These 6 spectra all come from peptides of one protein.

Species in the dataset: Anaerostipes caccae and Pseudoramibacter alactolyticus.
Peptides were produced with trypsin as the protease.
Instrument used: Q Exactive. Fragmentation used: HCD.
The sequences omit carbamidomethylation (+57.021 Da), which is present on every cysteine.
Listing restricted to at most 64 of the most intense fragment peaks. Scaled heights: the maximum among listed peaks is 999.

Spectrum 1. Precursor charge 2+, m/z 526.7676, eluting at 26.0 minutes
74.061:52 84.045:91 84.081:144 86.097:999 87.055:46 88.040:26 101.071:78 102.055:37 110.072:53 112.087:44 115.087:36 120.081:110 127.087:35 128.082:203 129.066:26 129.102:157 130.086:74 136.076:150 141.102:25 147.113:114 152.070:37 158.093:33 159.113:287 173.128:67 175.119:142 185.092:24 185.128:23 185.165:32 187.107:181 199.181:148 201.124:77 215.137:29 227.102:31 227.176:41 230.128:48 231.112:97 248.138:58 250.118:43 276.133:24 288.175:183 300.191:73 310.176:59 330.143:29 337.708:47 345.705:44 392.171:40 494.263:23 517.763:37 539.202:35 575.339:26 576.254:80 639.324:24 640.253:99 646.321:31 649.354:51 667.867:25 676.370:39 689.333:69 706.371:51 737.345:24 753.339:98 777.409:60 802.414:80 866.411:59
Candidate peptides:
- SVILTM(+15.99)GCR [0.99]
Peak assignments:
| m/z | ion |
|---|---|
| 74.061 | Imm-T |
| 86.097 | Imm-L/I |
| 112.087 | Imm-R-NH3 |
| 158.093 | y1-NH3+ |
| 159.113 | a2+ |
| 175.119 | y1+ |
| 187.107 | b2+ |
| 300.191 | b3+ |
| 392.171 | y3+ |
| 517.763 | parent-H2O++ |
| 539.202 | y4+ |
| 576.254 | y5-CH4SO+ |
| 640.253 | y5+ |
| 753.339 | y6+ |
| 866.411 | y7+ |

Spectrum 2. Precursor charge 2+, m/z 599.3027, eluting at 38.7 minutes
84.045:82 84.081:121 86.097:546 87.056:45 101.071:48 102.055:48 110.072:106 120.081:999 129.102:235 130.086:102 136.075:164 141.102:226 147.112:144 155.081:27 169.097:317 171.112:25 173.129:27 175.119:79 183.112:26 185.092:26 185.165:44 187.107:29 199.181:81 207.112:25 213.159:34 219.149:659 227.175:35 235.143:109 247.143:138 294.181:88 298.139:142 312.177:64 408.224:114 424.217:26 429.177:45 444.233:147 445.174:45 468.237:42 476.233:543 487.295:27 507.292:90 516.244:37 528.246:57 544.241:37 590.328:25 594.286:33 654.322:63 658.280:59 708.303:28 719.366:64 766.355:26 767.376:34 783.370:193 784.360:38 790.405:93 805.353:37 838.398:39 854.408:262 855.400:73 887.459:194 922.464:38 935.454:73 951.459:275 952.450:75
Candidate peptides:
- FVPAEM(+15.99)VNFK [0.99]
Peak assignments:
| m/z | ion |
|---|---|
| 84.045 | Imm-E-H2O |
| 84.081 | Imm-K-NH3 |
| 87.056 | Imm-N |
| 102.055 | Imm-E |
| 120.081 | Imm-F |
| 129.102 | y1-H2O+ |
| 130.086 | y1-NH3+ |
| 141.102 | int(PA-CO) |
| 147.112 | y1+ |
| 169.097 | int(PA) |
| 219.149 | a2+ |
| 247.143 | b2+ |
| 294.181 | y2+ |
| 298.139 | int(PAE) |
| 408.224 | y3+ |
| 444.233 | y8-CH4SO++ |
| 445.174 | int(PAEM(+15.99)) |
| 476.233 | y8++ |
| 507.292 | y4+ |
| 544.241 | int(PAEM(+15.99)V) |
| 590.328 | y5-CH4SO+ |
| 654.322 | y5+ |
| 719.366 | y6-CH4SO+ |
| 783.370 | y6+ |
| 790.405 | y7-CH4SO+ |
| 854.408 | y7+ |
| 887.459 | y8-CH4SO+ |
| 951.459 | y8+ |

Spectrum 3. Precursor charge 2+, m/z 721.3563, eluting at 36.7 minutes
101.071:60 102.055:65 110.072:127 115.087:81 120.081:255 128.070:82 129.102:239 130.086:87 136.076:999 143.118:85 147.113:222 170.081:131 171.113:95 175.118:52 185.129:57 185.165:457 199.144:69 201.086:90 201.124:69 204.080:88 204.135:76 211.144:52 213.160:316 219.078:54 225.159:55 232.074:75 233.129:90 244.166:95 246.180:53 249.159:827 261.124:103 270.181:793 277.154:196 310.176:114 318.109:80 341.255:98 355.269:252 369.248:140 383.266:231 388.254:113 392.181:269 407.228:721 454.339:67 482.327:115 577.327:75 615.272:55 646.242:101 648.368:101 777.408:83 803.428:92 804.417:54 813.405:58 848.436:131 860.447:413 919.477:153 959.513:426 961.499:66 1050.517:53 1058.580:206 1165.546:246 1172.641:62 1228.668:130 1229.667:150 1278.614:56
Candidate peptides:
- YIDMAAEAGIPYK [0.99]
Peak assignments:
| m/z | ion |
|---|---|
| 102.055 | Imm-E |
| 129.102 | y1-H2O+ |
| 130.086 | y1-NH3+ |
| 136.076 | Imm-Y |
| 147.113 | y1+ |
| 249.159 | a2+ |
| 277.154 | b2+ |
| 310.176 | y2+ |
| 318.109 | int(DMA) |
| 392.181 | b3+ |
| 407.228 | y3+ |
| 577.327 | y5+ |
| 648.368 | y6+ |
| 777.408 | y7+ |
| 848.436 | y8+ |
| 919.477 | y9+ |
| 1050.517 | y10+ |
| 1165.546 | y11+ |
| 1278.614 | y12+ |
Probable co-eluting peptide: LVGLVVGSNVDAAVK, charge 2, m/z 720.93; its peaks: b2+ 213.160, y2+ 246.180, b3+ 270.181, y4+ 388.254, b5+ 482.327, y10+ 959.513, y11+ 1058.580

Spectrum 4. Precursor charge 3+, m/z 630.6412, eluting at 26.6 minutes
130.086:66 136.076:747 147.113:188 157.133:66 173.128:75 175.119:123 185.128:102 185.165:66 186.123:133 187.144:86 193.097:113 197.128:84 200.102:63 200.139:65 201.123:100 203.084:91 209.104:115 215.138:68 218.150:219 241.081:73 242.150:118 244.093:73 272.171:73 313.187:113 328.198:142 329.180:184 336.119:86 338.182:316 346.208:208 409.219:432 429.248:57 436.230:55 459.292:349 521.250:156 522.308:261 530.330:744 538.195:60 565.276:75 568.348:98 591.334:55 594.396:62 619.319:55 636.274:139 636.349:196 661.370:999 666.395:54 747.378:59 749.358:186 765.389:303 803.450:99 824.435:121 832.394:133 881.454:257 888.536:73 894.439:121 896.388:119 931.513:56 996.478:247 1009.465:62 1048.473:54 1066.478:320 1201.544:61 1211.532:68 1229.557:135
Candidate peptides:
- TVHAINEEDGYMALQAK [0.99]
Peak assignments:
| m/z | ion |
|---|---|
| 130.086 | y1-NH3+ |
| 136.076 | Imm-Y |
| 147.113 | y1+ |
| 157.133 | int(AI-CO) |
| 173.128 | a2+ |
| 185.128 | int(AI) |
| 200.102 | int(QA) |
| 200.139 | y2-H2O+ |
| 201.123 | b2+ |
| 203.084 | int(MA) |
| 209.104 | int(HA) |
| 218.150 | y2+ |
| 242.150 | int(LQ) |
| 244.093 | int(NE) |
| 313.187 | int(ALQ) |
| 328.198 | y3-H2O+ |
| 329.180 | y3-NH3+ |
| 336.119 | int(DGY) |
| 338.182 | b3+ |
| 346.208 | y3+ |
| 409.219 | b4+ |
| 436.230 | int(HAIN) |
| 459.292 | y4+ |
| 522.308 | b5+ |
| 530.330 | y5+ |
| 619.319 | b6-NH3+ |
| 636.349 | b6+ |
| 661.370 | y6+ |
| 747.378 | b7-H2O+ |
| 765.389 | b7+ |
| 824.435 | y7+ |
| 881.454 | y8+ |
| 894.439 | b8+ |
| 996.478 | y9+ |
| 1009.465 | b9+ |
| 1048.473 | b10-H2O+ |
| 1066.478 | b10+ |
| 1211.532 | b11-H2O+ |

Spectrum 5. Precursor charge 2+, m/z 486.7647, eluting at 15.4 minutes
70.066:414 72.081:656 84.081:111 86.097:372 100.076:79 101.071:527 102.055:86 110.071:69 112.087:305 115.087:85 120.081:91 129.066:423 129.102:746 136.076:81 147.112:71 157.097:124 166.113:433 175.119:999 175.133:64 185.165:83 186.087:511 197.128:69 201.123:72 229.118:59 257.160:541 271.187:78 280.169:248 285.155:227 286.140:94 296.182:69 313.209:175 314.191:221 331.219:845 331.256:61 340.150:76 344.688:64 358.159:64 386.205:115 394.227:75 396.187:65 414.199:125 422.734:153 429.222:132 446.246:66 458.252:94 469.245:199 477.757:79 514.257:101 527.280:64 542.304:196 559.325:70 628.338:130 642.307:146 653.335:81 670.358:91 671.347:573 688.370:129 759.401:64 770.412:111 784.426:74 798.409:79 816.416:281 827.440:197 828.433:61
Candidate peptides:
- GAGVEIDRR [0.99]
Peak assignments:
| m/z | ion |
|---|---|
| 72.081 | Imm-V |
| 86.097 | Imm-L/I |
| 101.071 | a2+ |
| 102.055 | Imm-E |
| 112.087 | Imm-R-NH3 |
| 129.066 | b2+ |
| 129.102 | int(GV-CO) |
| 157.097 | int(GV) |
| 175.119 | y1+ |
| 186.087 | b3+ |
| 201.123 | int(VE-CO) |
| 229.118 | int(VE) |
| 257.160 | a4+ |
| 280.169 | y4++ |
| 285.155 | b4+ |
| 286.140 | int(GVE) |
| 313.209 | y2-H2O+ |
| 314.191 | y2-NH3+ |
| 331.219 | y2+ |
| 340.150 | int(EID-H2O) |
| 344.688 | y5++ |
| 358.159 | int(EID) |
| 386.205 | a5+ |
| 394.227 | y6++ |
| 396.187 | b5-H2O+ |
| 414.199 | b5+ |
| 422.734 | y7++ |
| 429.222 | y3-NH3+ |
| 446.246 | y3+ |
| 458.252 | y8++ |
| 477.757 | parent-H2O++ |
| 527.280 | b6+ |
| 542.304 | y4-NH3+ |
| 559.325 | y4+ |
| 642.307 | b7+ |
| 670.358 | y5-H2O+ |
| 671.347 | y5-NH3+ |
| 688.370 | y5+ |
| 770.412 | y6-NH3+ |
| 798.409 | b8+ |
| 827.440 | y7-NH3+ |

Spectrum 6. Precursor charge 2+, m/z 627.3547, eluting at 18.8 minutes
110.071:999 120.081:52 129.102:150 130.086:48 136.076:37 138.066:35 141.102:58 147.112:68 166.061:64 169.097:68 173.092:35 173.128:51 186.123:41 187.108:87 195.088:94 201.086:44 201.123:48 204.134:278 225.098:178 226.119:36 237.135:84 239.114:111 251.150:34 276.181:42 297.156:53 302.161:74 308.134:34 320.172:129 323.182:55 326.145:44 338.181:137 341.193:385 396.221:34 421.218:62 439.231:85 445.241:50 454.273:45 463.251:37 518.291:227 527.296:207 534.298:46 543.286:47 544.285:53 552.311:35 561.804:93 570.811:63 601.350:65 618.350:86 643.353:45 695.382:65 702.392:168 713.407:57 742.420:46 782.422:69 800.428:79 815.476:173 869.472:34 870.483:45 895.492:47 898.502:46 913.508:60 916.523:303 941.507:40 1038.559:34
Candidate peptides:
- LSHTITFIHGK [0.99]
Peak assignments:
| m/z | ion |
|---|---|
| 110.071 | Imm-H |
| 120.081 | Imm-F |
| 129.102 | y1-H2O+ |
| 130.086 | y1-NH3+ |
| 147.112 | y1+ |
| 173.128 | a2+ |
| 186.123 | y2-H2O+ |
| 187.108 | y2-NH3+ |
| 195.088 | int(HG) |
| 201.123 | b2+ |
| 204.134 | y2+ |
| 225.098 | int(SH) |
| 239.114 | int(HT) |
| 251.150 | int(IH) |
| 308.134 | int(SHT-H2O) |
| 320.172 | b3-H2O+ |
| 323.182 | y3-H2O+ |
| 326.145 | int(SHT) |
| 338.181 | b3+ |
| 341.193 | y3+ |
| 421.218 | b4-H2O+ |
| 439.231 | b4+ |
| 454.273 | y4+ |
| 463.251 | int(TITF) |
| 518.291 | y9-H2O++ |
| 527.296 | y9++ |
| 534.298 | b5-H2O+ |
| 552.311 | b5+ |
| 561.804 | y10-H2O++ |
| 570.811 | y10++ |
| 601.350 | y5+ |
| 618.350 | parent-H2O++ |
| 702.392 | y6+ |
| 782.422 | b7-H2O+ |
| 800.428 | b7+ |
| 815.476 | y7+ |
| 913.508 | b8+ |
| 916.523 | y8+ |

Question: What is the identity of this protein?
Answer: Pyridine nucleotide-disulfide oxidoreductase (HMP0721_2297, E6MJW2, Pseudoramibacter alactolyticus).

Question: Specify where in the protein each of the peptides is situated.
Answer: YIDMAAEAGIPYK (67-79), TVHAINEEDGYMALQAK (95-111), SVILTMGCR (112-120), LSHTITFIHGK (211-221), GAGVEIDRR (266-274), FVPAEMVNFK (389-398).

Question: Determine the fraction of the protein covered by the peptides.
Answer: That is 69 of 422 residues, so 16%.